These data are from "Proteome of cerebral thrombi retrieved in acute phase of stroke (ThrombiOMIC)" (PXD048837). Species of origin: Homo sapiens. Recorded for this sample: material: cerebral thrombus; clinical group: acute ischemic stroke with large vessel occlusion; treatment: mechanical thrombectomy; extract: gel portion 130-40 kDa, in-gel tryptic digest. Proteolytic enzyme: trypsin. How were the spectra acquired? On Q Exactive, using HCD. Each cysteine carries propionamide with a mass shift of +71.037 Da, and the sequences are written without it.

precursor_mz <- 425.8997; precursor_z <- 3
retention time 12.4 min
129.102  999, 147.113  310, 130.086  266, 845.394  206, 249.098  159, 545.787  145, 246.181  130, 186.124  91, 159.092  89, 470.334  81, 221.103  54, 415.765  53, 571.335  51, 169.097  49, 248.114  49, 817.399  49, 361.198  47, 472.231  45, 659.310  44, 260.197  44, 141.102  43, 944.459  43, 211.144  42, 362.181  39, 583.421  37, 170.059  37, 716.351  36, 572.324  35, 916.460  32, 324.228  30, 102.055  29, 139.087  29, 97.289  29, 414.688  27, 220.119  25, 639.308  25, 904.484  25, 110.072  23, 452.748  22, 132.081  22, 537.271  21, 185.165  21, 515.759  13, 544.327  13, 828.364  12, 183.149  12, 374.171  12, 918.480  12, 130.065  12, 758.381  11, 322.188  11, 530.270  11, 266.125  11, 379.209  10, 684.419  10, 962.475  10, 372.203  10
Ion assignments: 102.055: E immonium, 129.102: y1-H2O+, 130.086: y1-NH3+, 147.113: y1+, 159.092: W immonium, 169.097: b2-NH3+, 186.124: b2+, 246.181: y2+, 372.203: b3+, 374.171: int(PFE), 452.748: y7++, 472.231: int(WER), 515.759: b8++, 530.270: int(ERPF), 537.271: y8-NH3++, 545.787: y8++, 904.484: y7+
Putative peptide: GKWERPFEVK
Posterior probability: 90%
Modifications: none
Chemical formula: C60H90N16O15
Error: +0.1 ppm
Matched intensity: 60%
Source protein: Alpha-1-antitrypsin (SERPINA1, P01009)
Organism: Homo sapiens
Precursor neutral mass: 1274.677 Da
Order not fixed by the main ion series: G1-K2, E4-E8